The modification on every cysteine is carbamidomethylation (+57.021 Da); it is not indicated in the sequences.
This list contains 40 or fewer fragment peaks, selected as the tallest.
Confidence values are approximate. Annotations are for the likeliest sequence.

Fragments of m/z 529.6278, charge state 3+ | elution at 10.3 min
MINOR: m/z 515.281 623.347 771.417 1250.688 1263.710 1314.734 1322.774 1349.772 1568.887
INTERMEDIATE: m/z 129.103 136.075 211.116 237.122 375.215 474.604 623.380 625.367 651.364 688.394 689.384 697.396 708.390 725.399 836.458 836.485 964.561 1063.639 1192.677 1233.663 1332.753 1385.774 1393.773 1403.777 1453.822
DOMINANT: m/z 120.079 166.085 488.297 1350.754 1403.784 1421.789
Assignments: 166.085 -> y1 +F; 237.122 -> y2 +A; 375.215 -> b3 +ARF; 488.297 -> b4 +L; 651.364 -> b5 +Y; 708.390 -> b6 +G; 836.485 -> b7 +K; 964.561 -> b8 +K; 1063.639 -> b9 +V; 1192.677 -> b10 +E; 625.367 -> b11++ +G; 1350.754 -> b12 +T; 1421.789 -> b13 +A; 211.116 -> b2-NH3; 1332.753 -> b12-H2O; 1403.777 -> b13-H2O; 120.079 -> imm. F; 136.075 -> imm. Y
Putative peptide: ARFLYGKKVEGTAF, 99%
Elemental formula: C75H115N19O19 | Precursor error: -0.1 ppm | Intensity explained: 73% | Backbone bonds with an ion: 11 of 13 | From protein: Complement C3 (C3, P01024) | Order not shown by the fragments: A1-F3

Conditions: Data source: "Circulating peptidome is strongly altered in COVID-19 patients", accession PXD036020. The material is from Homo sapiens. Sample conditions: material: citrate plasma; extract: peptides (anion exchange enrichment, C18 SPE); clinical group: SARS-CoV-2 negative control. Measurement was carried out with no protease digestion. Spectra were acquired on Q Exactive Plus.